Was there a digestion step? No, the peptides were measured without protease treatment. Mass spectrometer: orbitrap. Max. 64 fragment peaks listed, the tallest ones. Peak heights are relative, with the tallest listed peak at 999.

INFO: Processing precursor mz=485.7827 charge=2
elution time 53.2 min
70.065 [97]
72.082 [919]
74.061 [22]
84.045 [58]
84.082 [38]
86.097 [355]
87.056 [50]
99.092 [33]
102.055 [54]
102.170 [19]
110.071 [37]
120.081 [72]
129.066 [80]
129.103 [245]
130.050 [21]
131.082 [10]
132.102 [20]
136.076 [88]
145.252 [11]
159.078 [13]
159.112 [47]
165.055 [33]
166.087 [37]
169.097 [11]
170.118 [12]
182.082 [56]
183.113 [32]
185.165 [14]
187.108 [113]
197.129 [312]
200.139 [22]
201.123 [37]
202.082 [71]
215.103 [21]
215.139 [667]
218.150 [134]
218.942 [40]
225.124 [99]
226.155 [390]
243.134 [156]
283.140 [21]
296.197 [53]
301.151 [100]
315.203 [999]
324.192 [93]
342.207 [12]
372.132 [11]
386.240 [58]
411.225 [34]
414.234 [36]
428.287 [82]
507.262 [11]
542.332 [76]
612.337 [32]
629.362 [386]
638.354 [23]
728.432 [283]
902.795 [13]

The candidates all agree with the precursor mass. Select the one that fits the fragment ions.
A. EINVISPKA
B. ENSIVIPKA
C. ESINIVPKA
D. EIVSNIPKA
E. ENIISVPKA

EIVSNIPKA, choice D. For the b and y ions, the match counts are 4 for A, 3 for B, 2 for C, 8 for D and 2 for E.

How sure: 0.99
Annotated peaks: immonium P 70.065, immonium V 72.082, immonium E-H2O 84.045, immonium K-NH3 84.082, immonium L/I 86.097, immonium N 87.056, a1 102.055, int VS-CO 159.112, int VS-H2O 169.097, int VS 187.108, y2-H2O 200.139, y2-NH3 201.123, int SN 202.082, a2 215.139, y2 218.150, b2-H2O 225.124, int PK 226.155, b2 243.134, int VSN-H2O 283.140, int VSN 301.151, y3 315.203, b3-H2O 324.192, b3 342.207, b4-H2O 411.225, int IVSN 414.234, y4 428.287, y5 542.332, y6-NH3 612.337, y6 629.362, b6-H2O 638.354, y7 728.432